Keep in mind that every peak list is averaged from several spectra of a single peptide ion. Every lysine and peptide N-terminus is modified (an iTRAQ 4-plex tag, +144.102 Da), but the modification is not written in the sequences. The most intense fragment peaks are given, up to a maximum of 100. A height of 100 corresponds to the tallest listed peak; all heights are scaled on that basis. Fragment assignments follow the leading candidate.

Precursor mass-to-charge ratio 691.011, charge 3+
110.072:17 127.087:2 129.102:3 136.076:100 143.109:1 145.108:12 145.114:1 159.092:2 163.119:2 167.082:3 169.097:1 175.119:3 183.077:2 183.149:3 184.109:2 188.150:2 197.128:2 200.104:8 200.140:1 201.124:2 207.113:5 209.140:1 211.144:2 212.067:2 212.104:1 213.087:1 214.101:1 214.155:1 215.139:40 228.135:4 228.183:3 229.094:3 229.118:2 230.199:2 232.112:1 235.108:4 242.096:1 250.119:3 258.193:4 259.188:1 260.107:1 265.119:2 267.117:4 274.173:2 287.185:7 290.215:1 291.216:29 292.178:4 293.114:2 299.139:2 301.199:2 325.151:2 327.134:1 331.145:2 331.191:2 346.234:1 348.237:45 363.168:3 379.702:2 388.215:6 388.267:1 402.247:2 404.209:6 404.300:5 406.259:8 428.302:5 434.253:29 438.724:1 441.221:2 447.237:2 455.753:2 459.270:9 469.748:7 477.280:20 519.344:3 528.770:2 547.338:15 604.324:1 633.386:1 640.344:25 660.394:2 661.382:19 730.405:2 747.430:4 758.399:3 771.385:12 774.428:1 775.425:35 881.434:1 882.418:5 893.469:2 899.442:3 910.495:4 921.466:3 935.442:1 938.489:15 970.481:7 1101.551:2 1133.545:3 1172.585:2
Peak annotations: y1 = 291.216 | y2 = 348.237 | y3 = 477.280 | y4 = 640.344 | y5 = 771.385 | y6 = 899.442 | y7 = 970.481 | y8 = 1133.545 | b2 = 287.185 | b3 = 434.253 | b4 = 547.338 | b5 = 661.382 | b6 = 775.425 | b7 = 938.489 | b8 = 1101.551 | b9 = 1172.585 | y3-H2O = 459.270 | y6-H2O = 881.434 | y6-NH3 = 882.418 | y6-H2O(2+) = 441.221 | b6-NH3 = 758.399 | b7-NH3 = 921.466 | a1 = 188.150 | a2 = 259.188 | a3 = 406.259 | a4 = 519.344 | a5 = 633.386 | a6 = 747.430 | a7 = 910.495 | internal-AQ = 200.104 | internal-LN-CO = 200.140 | internal-YA-CO = 207.113 | internal-LN = 228.135 | internal-NN = 229.094 | internal-QM-CO = 232.112 | internal-YA = 235.108 | internal-QM = 260.107 | internal-YE-CO = 265.119 | internal-YE = 293.114 | internal-YY-CO = 299.139 | internal-YY = 327.134 | internal-AQM = 331.145 | internal-YAQ = 363.168 | immonium Y = 136.076 | intact tag = 145.108
Leading candidate: AAFLNNYYAQMYEGK
Probability: 99%
Share of listed intensity explained: 72%; Stretches of unproven order: A1-A2

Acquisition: Organism of origin: Plasmodium falciparum. Fragmentation was done with HCD.